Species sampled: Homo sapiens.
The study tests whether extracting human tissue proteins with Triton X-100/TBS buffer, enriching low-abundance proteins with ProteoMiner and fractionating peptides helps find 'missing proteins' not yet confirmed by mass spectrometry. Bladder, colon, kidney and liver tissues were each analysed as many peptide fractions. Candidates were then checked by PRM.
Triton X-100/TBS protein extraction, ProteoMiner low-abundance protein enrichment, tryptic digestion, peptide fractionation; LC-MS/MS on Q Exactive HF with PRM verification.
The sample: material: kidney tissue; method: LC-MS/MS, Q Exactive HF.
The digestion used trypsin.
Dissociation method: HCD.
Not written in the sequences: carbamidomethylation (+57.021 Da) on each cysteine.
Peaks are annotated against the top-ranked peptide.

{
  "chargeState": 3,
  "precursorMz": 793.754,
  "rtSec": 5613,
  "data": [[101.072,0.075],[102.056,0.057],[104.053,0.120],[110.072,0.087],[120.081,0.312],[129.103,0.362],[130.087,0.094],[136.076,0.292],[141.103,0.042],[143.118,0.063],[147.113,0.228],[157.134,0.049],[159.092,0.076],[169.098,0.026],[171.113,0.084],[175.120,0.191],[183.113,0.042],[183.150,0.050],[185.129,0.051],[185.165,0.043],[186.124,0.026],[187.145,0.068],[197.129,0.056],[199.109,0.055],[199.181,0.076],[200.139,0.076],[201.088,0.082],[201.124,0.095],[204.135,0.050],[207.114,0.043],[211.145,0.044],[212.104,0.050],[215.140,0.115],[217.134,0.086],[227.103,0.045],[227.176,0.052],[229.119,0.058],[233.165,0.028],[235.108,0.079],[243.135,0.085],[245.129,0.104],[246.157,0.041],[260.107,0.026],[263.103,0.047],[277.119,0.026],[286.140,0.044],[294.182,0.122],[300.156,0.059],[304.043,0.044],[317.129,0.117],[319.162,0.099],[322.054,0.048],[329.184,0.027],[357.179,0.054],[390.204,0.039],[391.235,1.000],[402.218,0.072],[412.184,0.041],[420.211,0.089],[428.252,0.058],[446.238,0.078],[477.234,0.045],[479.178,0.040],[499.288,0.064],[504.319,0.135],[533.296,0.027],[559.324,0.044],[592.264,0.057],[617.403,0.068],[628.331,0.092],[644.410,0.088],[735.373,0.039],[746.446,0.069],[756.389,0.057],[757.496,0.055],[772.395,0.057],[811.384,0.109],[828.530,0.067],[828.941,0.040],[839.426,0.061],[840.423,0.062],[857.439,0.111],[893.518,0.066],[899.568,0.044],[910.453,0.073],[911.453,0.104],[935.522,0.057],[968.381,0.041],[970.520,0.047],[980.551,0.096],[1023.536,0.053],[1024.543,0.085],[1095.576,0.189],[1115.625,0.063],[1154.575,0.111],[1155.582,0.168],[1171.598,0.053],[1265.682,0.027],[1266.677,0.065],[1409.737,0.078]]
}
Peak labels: 147.113 = y1, 294.182 = y2, 391.235 = y3, 504.319 = y4, 617.403 = y5, 746.446 = y6, 893.518 = y7, 980.551 = y8, 1095.576 = y9, 1265.682 = y11, 1409.737 = y13, 200.139 = b2, 329.184 = b3, 428.252 = b4, 499.288 = b5, 628.331 = b6, 756.389 = b7, 857.439 = b8, 970.520 = b9, 1171.598 = b12, 129.103 = y1-H2O, 130.087 = y1-NH3, 183.113 = b2-NH3, 839.426 = b8-H2O, 1154.575 = b12-NH3, 1266.677 = b13-H2O, 143.118 = internal VA-CO, 171.113 = internal VA, 183.150 = internal IP-CO, 187.145 = internal TL-CO, 197.129 = internal TL-H2O, 199.181 = internal LI-CO, 201.088 = internal AE, 201.124 = internal EV-CO, 207.114 = internal SF-CO, 211.145 = internal IP, 215.140 = internal TL, 217.134 = internal PF-CO, 227.176 = internal LI, 229.119 = internal EV, 235.108 = internal SF, 243.135 = internal EL, 245.129 = internal PF, 277.119 = internal FE, 286.140 = internal GLD, 300.156 = internal EVA, 390.204 = internal FEL, 477.234 = internal SFEL, 479.178 = internal DSFE, 101.072 = Imm-Q, 102.056 = Imm-E, 120.081 = Imm-F, 840.423 = b8-H2O iso1
Best hit: AKEVAEQTLGSGLDSFELIPFK (99%)
Mods: none
Elemental formula: C108H171N25O35
Intensity explained: 62%
Cleavages seen: 19 of 21
Taxon: Homo sapiens
Neutral mass: 2378.240 Da